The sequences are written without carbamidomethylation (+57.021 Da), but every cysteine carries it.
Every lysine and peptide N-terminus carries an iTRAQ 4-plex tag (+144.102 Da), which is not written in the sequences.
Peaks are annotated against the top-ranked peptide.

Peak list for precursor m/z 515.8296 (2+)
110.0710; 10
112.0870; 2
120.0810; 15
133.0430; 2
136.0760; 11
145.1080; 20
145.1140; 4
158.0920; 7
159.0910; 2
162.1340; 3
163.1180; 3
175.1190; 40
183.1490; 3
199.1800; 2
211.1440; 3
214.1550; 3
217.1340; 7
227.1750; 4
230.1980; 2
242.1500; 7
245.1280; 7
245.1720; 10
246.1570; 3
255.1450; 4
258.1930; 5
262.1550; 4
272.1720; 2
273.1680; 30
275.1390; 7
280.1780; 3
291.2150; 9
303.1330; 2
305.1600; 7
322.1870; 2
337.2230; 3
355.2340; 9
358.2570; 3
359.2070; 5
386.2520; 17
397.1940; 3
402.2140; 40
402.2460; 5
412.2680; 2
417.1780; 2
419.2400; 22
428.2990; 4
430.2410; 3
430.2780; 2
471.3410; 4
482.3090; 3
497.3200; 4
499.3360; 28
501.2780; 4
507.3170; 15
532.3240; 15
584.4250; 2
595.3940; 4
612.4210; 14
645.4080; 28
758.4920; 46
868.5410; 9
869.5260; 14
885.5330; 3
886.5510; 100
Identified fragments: 112.0870: imm. R-NH3; 120.0810: imm. F; 145.1080: cleaved tag; 158.0920: y1-NH3; 175.1190: y1; 183.1490: int. LP-CO; 199.1800: int. IL-CO; 211.1440: int. LP; 217.1340: int. PF-CO; 227.1750: int. IL; 245.1280: int. PF; 245.1720: a1; 273.1680: b1; 305.1600: y2-NH3; 322.1870: y2; 358.2570: a2; 386.2520: b2; 402.2140: y3-NH3; 419.2400: y3; 471.3410: a3; 482.3090: b3-NH3; 499.3360: b3; 507.3170: precursor-NH3 2+; 532.3240: y4; 584.4250: a4; 595.3940: b4-NH3; 612.4210: b4; 645.4080: y5; 758.4920: y6
Sequences that fit:
1) QILLPFR: 99%
Modifications: only the fixed ones | Elemental formula: C47[13C]3H83N12[15N]O10 | Theoretical neutral mass: 1029.6457 Da | Error: -1.0 ppm | Intensity explained: 61% | Bond coverage: 6 of 6 | Measured neutral mass: 1029.645 Da

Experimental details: The origin of the sample is Mus musculus. Pooled sperm proteins reduced with DTT, alkylated with iodoacetamide, trypsin digested overnight, iTRAQ labelled; analysed on a Q Exactive. Experimental condition: material: sperm; itraq mix: Cmtm4 knockout and wild type. Proteolysis: trypsin. Spectra were acquired on Q Exactive.